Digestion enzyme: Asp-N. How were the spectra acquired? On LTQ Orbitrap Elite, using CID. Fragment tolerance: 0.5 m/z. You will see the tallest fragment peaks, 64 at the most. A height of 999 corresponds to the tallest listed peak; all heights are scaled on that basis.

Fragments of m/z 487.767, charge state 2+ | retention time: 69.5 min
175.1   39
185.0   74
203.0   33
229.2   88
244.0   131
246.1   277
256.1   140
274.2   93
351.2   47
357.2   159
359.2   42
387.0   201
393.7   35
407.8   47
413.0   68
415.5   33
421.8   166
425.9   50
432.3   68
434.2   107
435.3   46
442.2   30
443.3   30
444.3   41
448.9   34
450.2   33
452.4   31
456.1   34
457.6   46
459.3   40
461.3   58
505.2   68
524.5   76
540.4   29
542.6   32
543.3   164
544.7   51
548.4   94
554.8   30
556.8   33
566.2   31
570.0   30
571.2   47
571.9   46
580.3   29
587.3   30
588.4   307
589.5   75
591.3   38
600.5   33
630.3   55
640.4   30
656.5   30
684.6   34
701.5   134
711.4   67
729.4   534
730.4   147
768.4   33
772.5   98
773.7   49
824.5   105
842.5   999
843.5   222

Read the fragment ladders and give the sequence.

The precursor m/z of 487.767 at charge 2+ translates to a neutral mass of 973.519 Da.

Start at 19.018 (water plus a proton) and follow the y series from the C-terminus:
y(n) 432.3: +413.3 = residues left unassigned
y(n) 588.4: +156.1 = R
y(n) 701.5: +113.1 = L/I
y(n) 772.5: +71.0 = A
Last y ion to MH+: 202.0 = perhaps A + M, or D + S, or T + T (order unknown)

In the b series, reading runs from the N-terminus and begins at a proton (1.007):
b2 203.0: +202.0 = perhaps A + M, or D + S, or T + T (order unknown)
b3 274.2: +71.2 = A
b5 543.3: +269.1 = perhaps L/I + R (order unknown)
b6 630.3: +87.0 = S
b7 729.4: +99.1 = V
b8 842.5: +113.1 = L/I
Remainder from the last b ion to MH+ minus water: 114.0 = N

Putting the steps together: <gap 202.0>ALRSVLN. This is not a full sequence. Each L may be isoleucine.

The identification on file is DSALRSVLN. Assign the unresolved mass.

DS accounts for the 202.0 gap (calc. 202.059).
Calculated mass 973.519 Da; observed 973.519 Da.

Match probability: 99%
Interpreted peaks: 842.5 = b(8)+ | 729.4 = b(7)+ | 588.4 = y(5)+ | 246.1 = y(2)+ or a(3)+ | 843.5 = b(8)+ isotope | 387.0 = y(7)++ | 543.3 = b(5)+ | 730.4 = b(7)+ isotope | 256.1 = b(3)-H2O+ | 701.5 = y(6)+ | 824.5 = b(8)-H2O+ | 772.5 = y(7)+ | 274.2 = b(3)+ | 229.2 = y(2)-NH3+ | 589.5 = y(5)+ isotope | 185.0 = b(2)-H2O+ | 432.3 = y(4)+ | 711.4 = b(7)-H2O+ | 630.3 = b(6)+ | 773.7 = y(7)+ isotope | 359.2 = a(4)+ | 175.1 = a(2)+ | 203.0 = b(2)+